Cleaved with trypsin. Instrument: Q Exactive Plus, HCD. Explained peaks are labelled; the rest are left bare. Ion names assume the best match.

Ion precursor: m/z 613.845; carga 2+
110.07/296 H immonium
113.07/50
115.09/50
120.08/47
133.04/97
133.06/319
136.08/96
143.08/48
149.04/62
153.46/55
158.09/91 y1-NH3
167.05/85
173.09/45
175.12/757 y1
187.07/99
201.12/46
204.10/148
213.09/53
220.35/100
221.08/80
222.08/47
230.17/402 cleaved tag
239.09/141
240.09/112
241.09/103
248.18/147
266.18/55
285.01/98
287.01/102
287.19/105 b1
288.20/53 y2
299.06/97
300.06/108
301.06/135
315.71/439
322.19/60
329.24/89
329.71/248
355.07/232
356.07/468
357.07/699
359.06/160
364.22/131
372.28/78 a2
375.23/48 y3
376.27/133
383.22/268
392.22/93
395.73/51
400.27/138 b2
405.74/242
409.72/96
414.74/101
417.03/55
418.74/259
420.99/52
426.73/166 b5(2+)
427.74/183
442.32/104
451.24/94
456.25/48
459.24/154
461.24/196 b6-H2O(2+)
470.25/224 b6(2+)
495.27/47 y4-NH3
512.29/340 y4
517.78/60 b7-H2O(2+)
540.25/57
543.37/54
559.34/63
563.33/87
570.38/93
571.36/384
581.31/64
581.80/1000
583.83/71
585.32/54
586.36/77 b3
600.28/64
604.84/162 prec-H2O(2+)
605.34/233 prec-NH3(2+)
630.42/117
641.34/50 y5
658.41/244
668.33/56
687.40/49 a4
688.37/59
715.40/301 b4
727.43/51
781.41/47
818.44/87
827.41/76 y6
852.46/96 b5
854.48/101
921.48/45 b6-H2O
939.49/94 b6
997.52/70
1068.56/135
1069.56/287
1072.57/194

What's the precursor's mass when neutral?
1225.675 Da, from (m/z − 1.00728) × 2.

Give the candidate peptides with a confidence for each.
[TMT6plex]-GLWEHSIR
Est. probability: 99%
Not ruled out: none found

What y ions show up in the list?
y1, y2, y3, y4, y5 and y6.

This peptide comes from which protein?
HDOD domain-containing protein (DQK91_15395, A0A6P1ZD48), residues 234 to 241.